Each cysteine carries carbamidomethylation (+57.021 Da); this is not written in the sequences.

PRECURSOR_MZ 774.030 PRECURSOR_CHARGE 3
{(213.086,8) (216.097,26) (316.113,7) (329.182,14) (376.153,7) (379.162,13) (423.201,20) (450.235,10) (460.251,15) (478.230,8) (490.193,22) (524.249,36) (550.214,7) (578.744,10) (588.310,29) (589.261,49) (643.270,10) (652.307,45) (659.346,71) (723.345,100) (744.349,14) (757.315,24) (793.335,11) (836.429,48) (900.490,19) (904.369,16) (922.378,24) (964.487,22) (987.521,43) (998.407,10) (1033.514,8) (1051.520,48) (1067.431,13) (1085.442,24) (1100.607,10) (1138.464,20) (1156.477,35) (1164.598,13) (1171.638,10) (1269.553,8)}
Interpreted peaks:
  423.201 y3 +TM[+15.9949]R
  524.249 y4 +T
  652.307 y5 +Q
  723.345 y6 +A
  836.429 y7 +L
  964.487 y8 +Q
  1051.520 y9 +S
  1164.598 y10 +I
  379.162 b4
  478.230 b5 +V
  793.335 b8 +EDA
  922.378 b9 +E
  1085.442 b10 +Y
  1156.477 b11 +A
  1269.553 b12 +I
  460.251 y4-CH4SO
  588.310 y5-CH4SO
  659.346 y6-CH4SO
  900.490 y8-CH4SO
  987.521 y9-CH4SO
  1033.514 y9-H2O
  1100.607 y10-CH4SO
  1171.638 y11-CH4SO
  589.261 b6-H2O
  904.369 b9-H2O
  1067.431 b10-H2O
  1138.464 b11-H2O
  450.235 a5
  216.097 int. SQ
  316.113 int. EDA
  329.182 int. ISQ
Sequence: ASYGVEDAEYAISQLAQTTM[+15.9949]R
P(correct): 0.99
Chemical formula: C98H154N26O37S; Share of listed intensity explained: 88%; Bond coverage: 13 of 20; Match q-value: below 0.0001; Protein: Prohibitin-like protein (CTHT_0041710, G0SAB8); Position in protein: 167-187; Measured neutral mass: 2319.068 Da; Order taken from the database: A1-G4, E6-A8, T19-R21

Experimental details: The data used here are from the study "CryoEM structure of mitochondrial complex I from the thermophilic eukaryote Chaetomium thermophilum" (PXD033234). The sample is from Thermochaetoides thermophila. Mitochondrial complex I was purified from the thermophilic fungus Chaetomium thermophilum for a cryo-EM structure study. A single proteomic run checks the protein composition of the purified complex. The proteins were cleaved with trypsin. Instrument used: Orbitrap Fusion Lumos. Fragmentation used: HCD.